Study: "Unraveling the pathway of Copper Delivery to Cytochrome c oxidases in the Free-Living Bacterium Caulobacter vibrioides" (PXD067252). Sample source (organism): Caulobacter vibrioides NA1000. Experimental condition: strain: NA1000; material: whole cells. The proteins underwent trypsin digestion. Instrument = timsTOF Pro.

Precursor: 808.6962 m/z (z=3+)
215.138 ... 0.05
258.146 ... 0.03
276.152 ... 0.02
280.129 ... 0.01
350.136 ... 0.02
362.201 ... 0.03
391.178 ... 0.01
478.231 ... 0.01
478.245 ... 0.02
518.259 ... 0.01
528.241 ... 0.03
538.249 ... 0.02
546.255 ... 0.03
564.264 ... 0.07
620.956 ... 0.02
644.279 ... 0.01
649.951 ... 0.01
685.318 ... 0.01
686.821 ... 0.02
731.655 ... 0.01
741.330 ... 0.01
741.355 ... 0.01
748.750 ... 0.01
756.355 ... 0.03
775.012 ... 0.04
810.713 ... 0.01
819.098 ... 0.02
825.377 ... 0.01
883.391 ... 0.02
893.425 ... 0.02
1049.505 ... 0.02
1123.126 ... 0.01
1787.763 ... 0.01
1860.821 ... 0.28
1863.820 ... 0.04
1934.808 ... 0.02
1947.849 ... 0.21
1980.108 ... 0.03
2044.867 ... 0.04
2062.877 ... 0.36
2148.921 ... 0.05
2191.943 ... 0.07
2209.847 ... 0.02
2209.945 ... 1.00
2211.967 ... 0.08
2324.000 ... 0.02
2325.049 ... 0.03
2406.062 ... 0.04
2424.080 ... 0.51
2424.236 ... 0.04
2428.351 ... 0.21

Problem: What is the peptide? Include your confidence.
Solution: TLFDSPDFEGHEGVHAFFDEK (prob. 0.99)

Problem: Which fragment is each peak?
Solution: 215.138 b2+ | 258.146 y2-H2O+ | 276.152 y2+ | 350.136 internal FDS | 362.201 b3+ | 391.178 y3+ | 538.249 y4+ | 546.255 b5-H2O+ | 564.264 b5+ | 685.318 y5+ | 686.821 y12++ | 756.355 y6+ | 775.012 y20+++ | 893.425 y7+ | 1049.505 y9+ | 1860.821 y16+ | 1947.849 y17+ | 2044.867 y18-H2O+ | 2062.877 y18+ | 2148.921 b19+ | 2191.943 y19-H2O+ | 2209.945 y19+ | 2424.080 prec+